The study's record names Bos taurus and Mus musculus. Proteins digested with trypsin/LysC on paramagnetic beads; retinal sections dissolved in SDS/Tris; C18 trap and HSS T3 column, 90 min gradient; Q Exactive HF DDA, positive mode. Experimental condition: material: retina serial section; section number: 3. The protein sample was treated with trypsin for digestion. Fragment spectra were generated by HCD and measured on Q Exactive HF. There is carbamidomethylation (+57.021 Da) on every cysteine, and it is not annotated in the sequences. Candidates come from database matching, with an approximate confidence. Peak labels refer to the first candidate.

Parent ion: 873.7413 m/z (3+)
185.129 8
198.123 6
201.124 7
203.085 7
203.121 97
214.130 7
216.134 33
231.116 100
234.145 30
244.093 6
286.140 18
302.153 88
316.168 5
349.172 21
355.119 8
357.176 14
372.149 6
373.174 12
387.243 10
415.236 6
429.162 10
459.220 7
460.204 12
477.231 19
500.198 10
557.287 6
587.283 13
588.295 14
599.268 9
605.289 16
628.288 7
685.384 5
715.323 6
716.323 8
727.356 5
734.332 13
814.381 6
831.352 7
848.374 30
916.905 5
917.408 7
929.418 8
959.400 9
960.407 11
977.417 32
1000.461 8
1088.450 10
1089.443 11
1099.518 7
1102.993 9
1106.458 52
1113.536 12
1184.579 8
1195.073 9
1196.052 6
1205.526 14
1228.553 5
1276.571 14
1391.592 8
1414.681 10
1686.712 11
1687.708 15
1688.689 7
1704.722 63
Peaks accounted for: [(185.13, "int(AL)"), (201.12, "int(LS)"), (203.09, "int(MA)"), (203.12, "a2"), (216.13, "y2-H2O"), (231.12, "b2"), (234.15, "y2"), (244.09, "int(EN)"), (286.14, "int(LGD)"), (302.15, "b3"), (316.17, "int(MAL)"), (349.17, "y3"), (357.18, "int(ALGD)"), (372.15, "int(NEQ)"), (373.17, "int(GDLS)"), (387.24, "a4"), (415.24, "b4"), (429.16, "int(PSED)"), (459.22, "y4-H2O"), (460.20, "y4-NH3"), (477.23, "y4"), (500.20, "int(PSEDA)"), (587.28, "b6"), (599.27, "int(PSEDAV)"), (605.29, "y5"), (716.32, "y6-H2O"), (734.33, "y6"), (831.35, "y7-NH3"), (848.37, "y7"), (916.91, "y16++"), (917.41, "y16++ 13C"), (959.40, "y8-H2O"), (960.41, "y8-H2O 13C"), (977.42, "y8"), (1088.45, "y9-H2O"), (1089.44, "y9-NH3"), (1102.99, "y20++"), (1106.46, "y9"), (1205.53, "y10"), (1276.57, "y11"), (1391.59, "y12"), (1414.68, "b14"), (1686.71, "y15-H2O"), (1687.71, "y15-H2O 13C"), (1704.72, "y15")]
Best candidate: VMALGDLSKPSEDAVEENEQQDSK
How sure: 0.99
Modified residues: none
Chemical formula: C107H175N29O45S
Mass error: +0.1 ppm
Explained intensity: 87%
Backbone bonds with an ion: 17 of 23
From protein: Sodium/potassium/calcium exchanger 1 (Slc24a1, Q91WD8)
Precursor neutral mass: 2618.202 Da
Stretches of unproven order: V1-M2, G5-D6, L7-S8, P10-E12, S23-K24